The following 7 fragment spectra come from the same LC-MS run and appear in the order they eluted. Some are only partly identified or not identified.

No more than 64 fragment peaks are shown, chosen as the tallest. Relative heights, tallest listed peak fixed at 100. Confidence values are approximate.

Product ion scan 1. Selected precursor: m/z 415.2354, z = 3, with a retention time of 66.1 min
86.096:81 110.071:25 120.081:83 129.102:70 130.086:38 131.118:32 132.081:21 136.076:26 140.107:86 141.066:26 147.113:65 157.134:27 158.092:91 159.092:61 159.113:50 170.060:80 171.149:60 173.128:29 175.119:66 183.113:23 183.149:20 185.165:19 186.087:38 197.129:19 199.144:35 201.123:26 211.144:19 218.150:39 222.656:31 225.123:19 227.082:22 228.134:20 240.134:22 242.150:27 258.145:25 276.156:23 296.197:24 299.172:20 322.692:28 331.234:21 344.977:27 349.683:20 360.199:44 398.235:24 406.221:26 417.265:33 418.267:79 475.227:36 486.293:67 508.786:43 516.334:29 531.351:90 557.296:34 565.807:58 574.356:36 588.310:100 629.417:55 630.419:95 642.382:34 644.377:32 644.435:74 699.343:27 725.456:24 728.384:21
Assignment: LNSK[+56.0262]WDLRR
Estimated probability: 90%
Chemical formula: C55H90N18O15; Precursor neutral mass: 1242.684 Da
Marked peaks: 158.092 -> y1-NH3 | 86.096 -> imm. L/I | 175.119 -> y1 | 159.092 -> imm. W | 565.807 -> y8^2 | 508.786 -> y7^2 | 557.296 -> y8-NH3^2 | 222.656 -> y3^2 | 728.384 -> y5-NH3 | 228.134 -> b2

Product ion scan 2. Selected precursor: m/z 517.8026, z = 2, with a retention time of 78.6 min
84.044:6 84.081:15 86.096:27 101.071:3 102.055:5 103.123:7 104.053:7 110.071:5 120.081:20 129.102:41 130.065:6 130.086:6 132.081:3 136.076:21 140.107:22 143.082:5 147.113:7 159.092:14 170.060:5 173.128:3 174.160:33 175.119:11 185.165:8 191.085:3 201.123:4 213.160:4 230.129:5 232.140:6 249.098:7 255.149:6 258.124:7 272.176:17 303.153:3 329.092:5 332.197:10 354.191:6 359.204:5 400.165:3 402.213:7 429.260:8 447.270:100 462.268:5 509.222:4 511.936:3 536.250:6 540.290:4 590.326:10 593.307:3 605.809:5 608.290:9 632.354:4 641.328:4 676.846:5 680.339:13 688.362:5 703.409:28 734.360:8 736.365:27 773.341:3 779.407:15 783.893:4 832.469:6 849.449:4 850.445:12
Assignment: FK[+56.0262]LQSLSR
Estimated probability: 65%
Alternatives: anything else - 35%
Precursor neutral mass: 1033.591 Da
Marked peaks: 703.409 -> y6 | 86.096 -> imm. L/I | 120.081 -> imm. F | 175.119 -> y1 | 590.326 -> y5 | 332.197 -> b2 | 84.044 -> imm. Q-NH3 | 462.268 -> y4 | 101.071 -> imm. Q

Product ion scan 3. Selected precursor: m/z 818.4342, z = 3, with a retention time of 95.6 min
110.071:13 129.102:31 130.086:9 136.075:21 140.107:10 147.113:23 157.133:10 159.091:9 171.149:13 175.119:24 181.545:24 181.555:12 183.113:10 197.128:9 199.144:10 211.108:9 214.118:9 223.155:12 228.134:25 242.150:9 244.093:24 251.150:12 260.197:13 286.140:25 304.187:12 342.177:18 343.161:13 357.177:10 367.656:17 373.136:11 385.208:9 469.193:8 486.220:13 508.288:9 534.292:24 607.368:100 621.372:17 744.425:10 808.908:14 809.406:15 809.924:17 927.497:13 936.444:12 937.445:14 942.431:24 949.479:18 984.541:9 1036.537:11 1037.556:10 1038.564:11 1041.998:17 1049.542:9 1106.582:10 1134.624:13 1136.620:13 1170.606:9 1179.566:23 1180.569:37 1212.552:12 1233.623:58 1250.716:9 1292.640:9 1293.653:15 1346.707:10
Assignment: INEEISVK[+56.0262]HLPSTEPDPHVVR with an M+1 precursor
Estimated probability: 40%
Alternatives: anything else - 60%
Precursor neutral mass: 2452.281 Da (M+1 peak)
Marked peaks: 607.368 -> y5 | 1233.623 -> y11 | 228.134 -> b2 | 286.140 -> internal-PST | 175.119 -> y1 | 809.406 -> b14-NH3^2 M+1 | 808.908 -> b14-NH3^2 | 486.220 -> b4 | 110.071 -> imm. H | 927.497 -> y16^2 | 304.187 -> y5^2 | 373.136 -> internal-NEE | 357.177 -> b3 | 1106.582 -> b9 | 1346.707 -> y12 | 508.288 -> internal-SVK[+56.0262]H | 1049.542 -> y9 | 211.108 -> b2-NH3 | 469.193 -> b4-NH3

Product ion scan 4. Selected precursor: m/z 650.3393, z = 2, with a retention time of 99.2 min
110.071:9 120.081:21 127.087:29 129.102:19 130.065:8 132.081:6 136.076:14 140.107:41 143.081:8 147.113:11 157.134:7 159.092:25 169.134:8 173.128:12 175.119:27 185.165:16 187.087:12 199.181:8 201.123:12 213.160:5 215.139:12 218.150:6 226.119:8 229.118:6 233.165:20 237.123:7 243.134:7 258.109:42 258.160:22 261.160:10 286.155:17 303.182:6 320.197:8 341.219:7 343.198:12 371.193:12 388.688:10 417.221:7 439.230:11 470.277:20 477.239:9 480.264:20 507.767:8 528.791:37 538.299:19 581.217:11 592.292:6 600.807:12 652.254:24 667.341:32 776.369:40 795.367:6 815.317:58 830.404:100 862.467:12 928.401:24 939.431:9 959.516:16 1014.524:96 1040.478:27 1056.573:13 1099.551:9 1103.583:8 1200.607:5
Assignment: VWK[+56.0262]YEVTYR
Estimated probability: 90%
Chemical formula: C63H90N14O16; Precursor neutral mass: 1298.664 Da
Marked peaks: 830.404 -> y6 | 1014.524 -> y7 | 667.341 -> y5 | 175.119 -> y1 | 159.092 -> imm. W | 258.160 -> a2 | 470.277 -> b3 | 538.299 -> y4 | 286.155 -> b2 | 136.076 -> imm. Y | 600.807 -> y8^2 | 439.230 -> y3 | 477.239 -> internal-K[+56.0262]YE | 507.767 -> y7^2 | 592.292 -> y8-NH3^2 | 1200.607 -> y8

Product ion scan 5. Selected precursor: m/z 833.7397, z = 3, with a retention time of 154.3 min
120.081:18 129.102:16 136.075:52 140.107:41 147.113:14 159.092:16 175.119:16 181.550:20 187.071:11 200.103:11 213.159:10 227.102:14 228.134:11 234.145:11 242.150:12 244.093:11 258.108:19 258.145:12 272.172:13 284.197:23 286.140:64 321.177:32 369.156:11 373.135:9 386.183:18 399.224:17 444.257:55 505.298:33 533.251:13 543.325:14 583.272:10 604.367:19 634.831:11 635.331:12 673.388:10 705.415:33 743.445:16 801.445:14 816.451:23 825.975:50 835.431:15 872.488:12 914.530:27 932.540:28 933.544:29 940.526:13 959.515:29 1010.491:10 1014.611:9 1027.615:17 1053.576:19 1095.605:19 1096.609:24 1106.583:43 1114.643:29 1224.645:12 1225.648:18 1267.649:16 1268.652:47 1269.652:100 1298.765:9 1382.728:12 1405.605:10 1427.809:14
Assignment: QAWFIENEEQEYVQTVK[+56.0262]SSK
Estimated probability: 90%
Chemical formula: C112H167N27O38; Precursor neutral mass: 2498.197 Da
Marked peaks: 136.075 -> imm. Y | 505.298 -> y4 | 705.415 -> y6 | 321.177 -> y3 | 933.544 -> y8 M+1 | 932.540 -> y8 | 914.530 -> y8-H2O | 1096.609 -> y9 M+1 | 816.451 -> y7-NH3 | 1095.605 -> y9 | 604.367 -> y5 | 386.183 -> b3 | 120.081 -> imm. F | 1225.648 -> y10 M+1 | 159.092 -> imm. W | 129.102 -> y1-H2O | 147.113 -> y1 | 533.251 -> b4 | 1224.645 -> y10 | 234.145 -> y2 | 200.103 -> b2 | 369.156 -> b3-NH3 | 373.135 -> internal-ENE

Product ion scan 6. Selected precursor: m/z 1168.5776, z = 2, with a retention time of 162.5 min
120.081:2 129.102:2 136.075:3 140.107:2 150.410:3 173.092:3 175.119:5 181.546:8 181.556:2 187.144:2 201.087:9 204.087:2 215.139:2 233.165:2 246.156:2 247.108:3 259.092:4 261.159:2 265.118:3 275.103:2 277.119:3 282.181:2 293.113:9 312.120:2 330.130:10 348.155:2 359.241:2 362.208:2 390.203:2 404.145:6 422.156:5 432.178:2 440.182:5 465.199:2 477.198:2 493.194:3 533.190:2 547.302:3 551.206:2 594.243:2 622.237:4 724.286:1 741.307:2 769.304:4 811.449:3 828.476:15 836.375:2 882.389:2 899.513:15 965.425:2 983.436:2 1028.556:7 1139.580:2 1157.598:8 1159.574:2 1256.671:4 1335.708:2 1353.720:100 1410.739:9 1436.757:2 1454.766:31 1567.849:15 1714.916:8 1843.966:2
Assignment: AEEYEFLTPVEEAPK[+56.0262]GMLAR
Estimated probability: 90%
Chemical formula: C105H162N24O34S; Precursor neutral mass: 2335.141 Da
Marked peaks: 1353.720 -> y12 | 1454.766 -> y13 | 1567.849 -> y14 | 899.513 -> y8 | 828.476 -> y7 | 330.130 -> b3 | 201.087 -> b2 | 293.113 -> internal-EY | 1714.916 -> y15 | 1157.598 -> y10 | 1028.556 -> y9 | 404.145 -> internal-EEY-H2O | 440.182 -> internal-YEF | 422.156 -> internal-EEY | 175.119 -> y1 | 622.237 -> b5 | 769.304 -> b6 | 259.092 -> internal-EE | 1256.671 -> y11 | 136.075 -> imm. Y | 173.092 -> a2 | 547.302 -> y5 | 493.194 -> b4 | 811.449 -> y7-NH3 | 265.118 -> internal-EY-CO | 277.119 -> internal-EF | 275.103 -> internal-EY-H2O | 1436.757 -> y13-H2O | 215.139 -> internal-LT | 882.389 -> b7 | 246.156 -> y2 | 359.241 -> y3 | 465.199 -> a4 | 983.436 -> b8 | 120.081 -> imm. F | 233.165 -> internal-FL-CO | 1335.708 -> y12-H2O | 1843.966 -> y16 | 362.208 -> internal-FLT | 741.307 -> a6 | 187.144 -> internal-LT-CO | 1139.580 -> y10-H2O | 594.243 -> a5 | 261.159 -> internal-FL | 965.425 -> b8-H2O | 282.181 -> internal-PK[+56.0262] | 312.120 -> b3-H2O | 1159.574 -> prec-H2O^2 | 390.203 -> internal-EFL

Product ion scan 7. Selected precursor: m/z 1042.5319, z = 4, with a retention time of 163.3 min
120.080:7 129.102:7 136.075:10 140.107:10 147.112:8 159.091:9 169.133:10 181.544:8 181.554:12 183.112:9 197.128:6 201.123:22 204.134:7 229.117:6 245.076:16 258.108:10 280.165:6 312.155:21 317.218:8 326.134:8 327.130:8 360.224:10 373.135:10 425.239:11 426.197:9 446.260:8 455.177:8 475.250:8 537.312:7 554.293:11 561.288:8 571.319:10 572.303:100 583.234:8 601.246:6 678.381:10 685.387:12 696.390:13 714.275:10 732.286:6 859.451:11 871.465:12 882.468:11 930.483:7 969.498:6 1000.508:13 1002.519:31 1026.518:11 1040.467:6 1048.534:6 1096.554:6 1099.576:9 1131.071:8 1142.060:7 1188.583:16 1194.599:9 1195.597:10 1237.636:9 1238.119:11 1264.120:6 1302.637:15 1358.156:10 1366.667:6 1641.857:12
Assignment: PVDLSK[+56.0262]WSGPLSLQEVDEQPQHPLHVTYAGAAVDELGK
Estimated probability: 35%
Alternatives: anything else - 65%
Precursor neutral mass: 4166.098 Da
Marked peaks: 312.155 -> b3 | 696.390 -> b6 | 859.451 -> y9 | 425.239 -> b4 | 1026.518 -> b9 | 882.468 -> b7 | 1195.597 -> b21^2 | 571.319 -> internal-LSK[+56.0262]W | 373.135 -> internal-DEQ | 678.381 -> b6-H2O | 169.133 -> a2 | 136.075 -> imm. Y | 1194.599 -> y12 | 159.091 -> imm. W | 147.112 -> y1 | 446.260 -> y4 | 317.218 -> y3 | 561.288 -> y5 | 204.134 -> y2 | 129.102 -> y1-H2O | 930.483 -> y10 | 197.128 -> b2 | 969.498 -> b8 | 1264.120 -> b22^2

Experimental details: The study's record names Escherichia coli and Homo sapiens. The sample: strain: A549; material: cells; treatment: no fixation; dose: 1 mM labeling reagent; time: 30 min labeling; medium: Ham's F-12K with 10% FBS. Digestion: trypsin. The peptide ions were fragmented by HCD; the mass spectrometer was Orbitrap Eclipse.